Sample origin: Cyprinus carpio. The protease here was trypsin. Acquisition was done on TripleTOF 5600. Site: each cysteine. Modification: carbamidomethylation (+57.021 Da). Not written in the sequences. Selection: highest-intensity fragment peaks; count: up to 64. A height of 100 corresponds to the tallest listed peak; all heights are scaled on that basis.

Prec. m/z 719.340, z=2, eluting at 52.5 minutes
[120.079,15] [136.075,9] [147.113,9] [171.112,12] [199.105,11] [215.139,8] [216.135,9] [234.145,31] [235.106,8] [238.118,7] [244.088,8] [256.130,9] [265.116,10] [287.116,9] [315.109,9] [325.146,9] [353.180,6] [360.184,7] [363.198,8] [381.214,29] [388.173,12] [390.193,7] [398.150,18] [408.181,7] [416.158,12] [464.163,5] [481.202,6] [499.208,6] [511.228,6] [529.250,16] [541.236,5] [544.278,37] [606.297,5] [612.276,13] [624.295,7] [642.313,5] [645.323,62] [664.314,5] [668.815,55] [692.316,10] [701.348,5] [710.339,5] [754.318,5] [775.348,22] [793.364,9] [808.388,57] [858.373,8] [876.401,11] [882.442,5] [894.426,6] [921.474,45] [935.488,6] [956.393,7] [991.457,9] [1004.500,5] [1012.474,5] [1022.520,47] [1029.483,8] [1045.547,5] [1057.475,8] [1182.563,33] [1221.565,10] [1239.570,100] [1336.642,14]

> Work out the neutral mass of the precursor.
Evaluating 2 × (m/z − 1.00728) gives 1436.665 Da.

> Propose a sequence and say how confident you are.
TPGCTLYTYFSK (high, 99%)

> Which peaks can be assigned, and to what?
120.079  F immonium
136.075  Y immonium
147.113  y1
171.112  a2
199.105  b2
215.139  internal TL
216.135  y2-18
234.145  y2
235.106  internal FS
238.118  b3-18
256.130  b3
363.198  y3-18
381.214  y3
398.150  b4-18
416.158  b4
544.278  y4
612.276  b6-18
645.323  y5
668.815  y11^2
710.339  parent-18^2
775.348  b7-18
793.364  b7
808.388  y6
876.401  b8-18
921.474  y7
1004.500  y8-18
1022.520  y8
1057.475  b9
1182.563  y9
1221.565  y10-18
1239.570  y10
1336.642  y11